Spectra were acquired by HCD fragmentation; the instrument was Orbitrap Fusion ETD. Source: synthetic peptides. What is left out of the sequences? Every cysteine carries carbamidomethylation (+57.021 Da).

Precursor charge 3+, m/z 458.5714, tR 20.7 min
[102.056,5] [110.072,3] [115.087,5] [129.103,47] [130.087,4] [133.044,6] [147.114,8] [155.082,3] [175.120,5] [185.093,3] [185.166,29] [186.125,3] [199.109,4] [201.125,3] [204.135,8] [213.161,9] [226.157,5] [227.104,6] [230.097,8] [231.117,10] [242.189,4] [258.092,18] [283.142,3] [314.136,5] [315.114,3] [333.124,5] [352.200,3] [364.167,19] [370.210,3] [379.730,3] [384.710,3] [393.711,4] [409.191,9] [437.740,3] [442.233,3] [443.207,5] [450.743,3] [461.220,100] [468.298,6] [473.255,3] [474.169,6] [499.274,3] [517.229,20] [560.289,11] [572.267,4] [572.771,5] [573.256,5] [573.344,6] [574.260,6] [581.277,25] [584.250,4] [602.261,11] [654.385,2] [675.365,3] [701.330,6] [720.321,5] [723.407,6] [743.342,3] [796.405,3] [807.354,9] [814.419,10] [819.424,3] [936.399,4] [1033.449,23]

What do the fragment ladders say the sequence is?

Taking the precursor at m/z 458.5714 with its charge of 3+, we get a neutral mass of 1372.692 Da.

y ladder as read from the C-terminus, with water plus a proton (19.018) as the base:
y1 147.114: +128.096 = K
y2 204.135: +57.021 = G
y3 364.167: +160.032 = C(+57.02)
y4 461.220: +97.053 = P
y5 560.289: +99.069 = V
y6 720.321: +160.032 = C(+57.02)
y7 807.354: +87.033 = S
y8 936.399: +129.045 = E
y9 1033.449: +97.050 = P
How far from the last y ion to MH+? 340.25 = a gap that this step does not resolve

b fragments, read from the N-terminus, starting with one proton (1.007):
b2 213.161: +212.154 = a gap (could be L/I + V, in either order)
b? 654.385: +441.224 = a gap that this step does not resolve
b? 814.419: +160.034 = C(+57.02)

Across the two ladders, b 213.161 to the complement of y 1033.449: 128.10 = K

Result: [gap 212.154]KPESCVPCGK, incomplete where a mass is shown.

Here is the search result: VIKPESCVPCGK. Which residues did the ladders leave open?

VI weighs 212.152, for the gap of 212.154.
The whole peptide comes to 1372.684 Da, against 1372.692 measured.

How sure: 0.99
Peaks accounted for: 147.114 -> y1, 204.135 -> y2, 364.167 -> y3, 461.220 -> y4, 231.117 -> y4²⁺, 560.289 -> y5, 720.321 -> y6, 807.354 -> y7, 936.399 -> y8, 1033.449 -> y9, 517.229 -> y9²⁺, 581.277 -> y10²⁺, 213.161 -> b2, 654.385 -> b6, 814.419 -> b7, 129.103 -> y1-H2O, 130.087 -> y1-NH3, 186.125 -> y2-H2O, 443.207 -> y4-H2O, 572.267 -> y10-H2O²⁺, 796.405 -> b7-H2O, 185.166 -> a2, 199.109 -> PE-CO internal, 226.157 -> KP internal, 227.104 -> PE internal, 230.097 -> PC-CO internal, 242.189 -> IK internal, 258.092 -> PC internal, 314.136 -> PES internal, 315.114 -> PCG internal, 442.233 -> KPES internal, 474.169 -> PESC internal, 102.056 -> Imm-E, 133.044 -> Imm-C(cam), 572.771 -> y10-H2O²⁺ M+1